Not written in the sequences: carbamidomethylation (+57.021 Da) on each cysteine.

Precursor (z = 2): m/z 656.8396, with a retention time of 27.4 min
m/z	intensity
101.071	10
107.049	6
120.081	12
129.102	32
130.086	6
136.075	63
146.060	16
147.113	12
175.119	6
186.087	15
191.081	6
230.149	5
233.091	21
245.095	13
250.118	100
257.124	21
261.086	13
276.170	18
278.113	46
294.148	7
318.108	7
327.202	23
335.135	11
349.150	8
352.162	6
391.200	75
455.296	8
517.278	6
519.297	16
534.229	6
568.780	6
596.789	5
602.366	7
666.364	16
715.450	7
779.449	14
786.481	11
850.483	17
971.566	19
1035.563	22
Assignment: NYGQALFKPM[Oxidation]K
Reliability: 98%
Alternative assignments: none
Modifications: oxidation on M10
Chemical formula: C60H93N15O16S
Precursor mass error: +0.1 ppm
Bond coverage: 9 of 10
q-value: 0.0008
Protein match: Extracellular serine/threonine protein kinase FAM20C (FAM20C, Q8IXL6)
Neutral mass: 1311.665 Da
Fragment matches: immonium Q (101.071) | immonium F (120.081) | y1-H2O (129.102) | y1-NH3 (130.086) | immonium Y (136.075) | y1 (147.113) | GQ internal (186.087) | y2-CH4SO (230.149) | PM[Oxidation] internal (245.095) | a2 (250.118) | GQA internal (257.124) | b2-NH3 (261.086) | FK internal (276.170) | b2 (278.113) | y2 (294.148) | b3-NH3 (318.108) | y3-CH4SO (327.202) | b3 (335.135) | YGQ internal (349.150) | y3 (391.200) | y4-CH4SO (455.296) | y4 (519.297) | b5 (534.229) | y5-CH4SO (602.366) | y5 (666.364) | y6-CH4SO (715.450) | y6 (779.449) | y7-CH4SO (786.481) | y7 (850.483) | y9-CH4SO (971.566) | y9 (1035.563)

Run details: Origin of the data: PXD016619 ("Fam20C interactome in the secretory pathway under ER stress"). The analysed material came from Homo sapiens. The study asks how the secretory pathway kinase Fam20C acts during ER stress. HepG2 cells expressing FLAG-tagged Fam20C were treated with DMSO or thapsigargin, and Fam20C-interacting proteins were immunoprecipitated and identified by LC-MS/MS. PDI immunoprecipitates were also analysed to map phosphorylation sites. Sample conditions: strain: HepG2; material: cells; genotype: FLAG-tagged Fam20C overexpression; extract: anti-FLAG immunoprecipitation, in-gel digest. Digestion was done with trypsin. Recorded with HCD fragmentation (instrument: Q Exactive).